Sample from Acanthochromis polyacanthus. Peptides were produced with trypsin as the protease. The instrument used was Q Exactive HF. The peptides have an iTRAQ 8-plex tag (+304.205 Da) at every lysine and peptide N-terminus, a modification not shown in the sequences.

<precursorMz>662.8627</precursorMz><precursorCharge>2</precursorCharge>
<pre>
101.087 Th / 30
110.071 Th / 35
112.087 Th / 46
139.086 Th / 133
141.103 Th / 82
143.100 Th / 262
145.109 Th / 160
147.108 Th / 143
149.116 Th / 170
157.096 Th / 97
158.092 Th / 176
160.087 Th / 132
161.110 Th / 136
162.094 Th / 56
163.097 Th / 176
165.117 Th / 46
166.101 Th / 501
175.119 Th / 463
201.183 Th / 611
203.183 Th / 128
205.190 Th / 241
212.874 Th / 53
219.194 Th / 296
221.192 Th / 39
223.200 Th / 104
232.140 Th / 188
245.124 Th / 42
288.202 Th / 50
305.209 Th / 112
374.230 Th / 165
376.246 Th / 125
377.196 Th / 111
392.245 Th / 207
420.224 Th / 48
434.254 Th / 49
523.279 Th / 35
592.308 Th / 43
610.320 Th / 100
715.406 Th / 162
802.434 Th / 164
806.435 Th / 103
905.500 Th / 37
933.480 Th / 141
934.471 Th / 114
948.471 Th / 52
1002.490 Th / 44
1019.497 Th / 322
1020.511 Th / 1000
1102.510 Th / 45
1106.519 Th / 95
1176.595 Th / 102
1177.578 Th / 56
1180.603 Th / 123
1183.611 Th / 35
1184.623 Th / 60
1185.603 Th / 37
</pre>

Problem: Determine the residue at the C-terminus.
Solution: It is arginine (R).

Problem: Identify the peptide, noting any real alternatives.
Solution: SMSPVVASSR
Est. probability: 0.99

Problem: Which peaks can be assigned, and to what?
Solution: 112.087 immonium R-NH3, 158.092 y1-NH3, 175.119 y1, 245.124 y2-NH3, 305.209 intact tag, 392.245 b1, 420.224 y4, 523.279 b2, 592.308 b3-H2O, 610.320 b3, 715.406 y7, 802.434 y8, 806.435 b5, 905.500 b6, 933.480 y9

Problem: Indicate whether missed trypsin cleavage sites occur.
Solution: Zero.